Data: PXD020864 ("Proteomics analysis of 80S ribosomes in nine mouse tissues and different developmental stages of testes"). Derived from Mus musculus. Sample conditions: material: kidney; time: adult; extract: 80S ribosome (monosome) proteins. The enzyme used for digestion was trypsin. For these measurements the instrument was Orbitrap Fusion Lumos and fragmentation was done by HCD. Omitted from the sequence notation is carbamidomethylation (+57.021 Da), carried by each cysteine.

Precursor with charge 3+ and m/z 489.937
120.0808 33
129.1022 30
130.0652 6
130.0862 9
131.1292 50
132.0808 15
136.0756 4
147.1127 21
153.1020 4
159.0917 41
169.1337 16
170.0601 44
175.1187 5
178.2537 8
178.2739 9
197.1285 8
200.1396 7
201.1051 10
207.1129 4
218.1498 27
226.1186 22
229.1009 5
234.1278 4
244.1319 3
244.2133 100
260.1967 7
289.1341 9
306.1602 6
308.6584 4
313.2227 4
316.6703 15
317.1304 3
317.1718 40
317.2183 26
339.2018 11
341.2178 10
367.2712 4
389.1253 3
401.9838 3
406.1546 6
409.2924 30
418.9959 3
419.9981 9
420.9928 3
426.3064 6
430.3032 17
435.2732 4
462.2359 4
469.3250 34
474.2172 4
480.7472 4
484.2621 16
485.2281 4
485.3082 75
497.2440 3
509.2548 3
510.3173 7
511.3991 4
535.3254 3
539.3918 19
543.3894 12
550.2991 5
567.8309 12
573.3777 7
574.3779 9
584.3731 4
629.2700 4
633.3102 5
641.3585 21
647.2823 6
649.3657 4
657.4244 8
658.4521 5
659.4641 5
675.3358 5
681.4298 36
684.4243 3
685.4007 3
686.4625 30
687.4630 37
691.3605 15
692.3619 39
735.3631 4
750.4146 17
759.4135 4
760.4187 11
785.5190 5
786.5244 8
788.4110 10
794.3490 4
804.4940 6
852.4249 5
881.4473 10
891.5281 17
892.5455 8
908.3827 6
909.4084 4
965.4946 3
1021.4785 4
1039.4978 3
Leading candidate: WFDKSFNLIVAK - 99%
PTMs: none | Chemical formula: C72H106N16O17 | Calculated monoisotopic mass: 1466.7922 Da | Share of listed intensity explained: 26% | Bonds covered: 11 of 11 | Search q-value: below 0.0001 | Protein's organism: Mus musculus | Measured neutral mass: 1466.789 Da
Assignments:
- immonium F, 120.0808
- y1-H2O, 129.1022
- y1-NH3, 130.0862
- y1, 147.1127
- immonium W, 159.0917
- y2, 218.1498
- a2, 306.1602
- y3, 317.2183
- internal NLI, 341.2178
- y4, 430.3032
- internal SFNL, 462.2359
- p-NH3+++, 484.2621
- y9++, 510.3173
- y5, 543.3894
- y10++, 567.8309
- y11++, 641.3585
- b5-NH3, 647.2823
- y6, 657.4244
- b6-NH3, 794.3490
- y7, 804.4940
- y8, 891.5281
- b7-NH3, 908.3827
- b8-NH3, 1021.4785
Probably mixed in: KAIIIFVPVPQLK [z=3] - b2 200.1396, y2 260.1967, b3 313.2227, b4 426.3064, y4 485.3082, b5 539.3918, y5 584.3731, y6 681.4298, b6 686.4625